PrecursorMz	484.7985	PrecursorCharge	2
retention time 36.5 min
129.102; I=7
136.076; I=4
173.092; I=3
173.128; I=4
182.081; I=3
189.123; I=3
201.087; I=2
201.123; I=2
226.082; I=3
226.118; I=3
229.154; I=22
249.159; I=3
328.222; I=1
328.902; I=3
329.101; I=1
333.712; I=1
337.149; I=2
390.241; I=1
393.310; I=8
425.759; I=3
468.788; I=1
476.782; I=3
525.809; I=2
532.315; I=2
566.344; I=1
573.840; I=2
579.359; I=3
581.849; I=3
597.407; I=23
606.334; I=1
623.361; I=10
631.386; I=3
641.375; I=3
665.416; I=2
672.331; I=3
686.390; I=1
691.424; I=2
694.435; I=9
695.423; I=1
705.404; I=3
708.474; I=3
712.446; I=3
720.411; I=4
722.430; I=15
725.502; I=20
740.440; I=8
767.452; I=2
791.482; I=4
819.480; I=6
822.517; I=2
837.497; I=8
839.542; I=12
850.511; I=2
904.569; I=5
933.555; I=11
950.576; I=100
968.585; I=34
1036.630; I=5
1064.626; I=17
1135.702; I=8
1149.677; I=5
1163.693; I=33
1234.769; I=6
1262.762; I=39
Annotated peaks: 229.154 = y(2) +PL, 328.222 = y(3) +V, 597.407 = y(5) +LR, 725.502 = y(6) +K, 839.542 = y(7) +N, 641.375 = b(5), 740.440 = b(6) +V, 837.497 = b(7) +P, 708.474 = y(6)-NH3, 822.517 = y(7)-NH3, 226.082 = b(2)-H2O, 623.361 = b(5)-H2O, 722.430 = b(6)-H2O, 819.480 = b(7)-H2O, 712.446 = a(6), 968.585 = precursor
Putative peptide: ENKLRVPL (99%)
Monoisotopic mass: 967.5815 Da
Error: +1.0 ppm
Matched intensity: 34%
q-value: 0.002
Protein match: Probable helicase senataxin (SETX, Q7Z333)
Order taken from the database: L4-R5

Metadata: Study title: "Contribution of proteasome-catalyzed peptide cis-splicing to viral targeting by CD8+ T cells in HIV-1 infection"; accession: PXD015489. Organism of origin: Homo sapiens. These are peptides measured without any protease digest. The mass spectrometer was Orbitrap Fusion Lumos.